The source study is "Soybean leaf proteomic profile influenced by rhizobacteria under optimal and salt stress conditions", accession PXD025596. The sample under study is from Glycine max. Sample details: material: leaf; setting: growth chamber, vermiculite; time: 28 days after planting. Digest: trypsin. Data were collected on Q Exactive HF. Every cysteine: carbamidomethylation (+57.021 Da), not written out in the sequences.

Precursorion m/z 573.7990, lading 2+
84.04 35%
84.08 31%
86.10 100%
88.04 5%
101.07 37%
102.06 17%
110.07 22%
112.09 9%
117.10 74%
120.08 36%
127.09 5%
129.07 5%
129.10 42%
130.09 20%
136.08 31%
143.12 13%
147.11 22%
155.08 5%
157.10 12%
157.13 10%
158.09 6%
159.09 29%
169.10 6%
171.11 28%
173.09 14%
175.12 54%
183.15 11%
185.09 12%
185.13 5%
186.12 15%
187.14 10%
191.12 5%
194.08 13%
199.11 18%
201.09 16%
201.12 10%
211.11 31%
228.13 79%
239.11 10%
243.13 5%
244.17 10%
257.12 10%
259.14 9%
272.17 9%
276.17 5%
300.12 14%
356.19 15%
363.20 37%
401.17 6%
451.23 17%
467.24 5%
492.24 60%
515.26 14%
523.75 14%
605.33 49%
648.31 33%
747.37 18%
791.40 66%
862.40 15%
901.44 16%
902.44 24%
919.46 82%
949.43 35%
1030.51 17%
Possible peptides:
- VQQWIESTR: 0.99
Mods: none; Elemental formula: C50H79N15O16; Precursor mass error: +0.5 ppm; Explained intensity: 54%; Cleavages seen: 7 of 8; Residues the ladder does not order: V1-Q2
Fragment ions: 175.12 y1; 276.17 y2; 363.20 y3; 492.24 y4; 605.33 y5; 791.40 y6; 919.46 y7; 228.13 b2; 356.19 b3; 158.09 y1-NH3; 259.14 y2-NH3; 901.44 y7-H2O; 902.44 y7-NH3; 451.23 y7-H2O++; 515.26 y8-H2O++; 211.11 b2-NH3; 243.13 int IE; 257.12 int QQ; 84.04 imm(E-H2O); 86.10 imm(L/I); 101.07 imm(Q); 102.06 imm(E); 112.09 imm(R-NH3); 159.09 imm(W)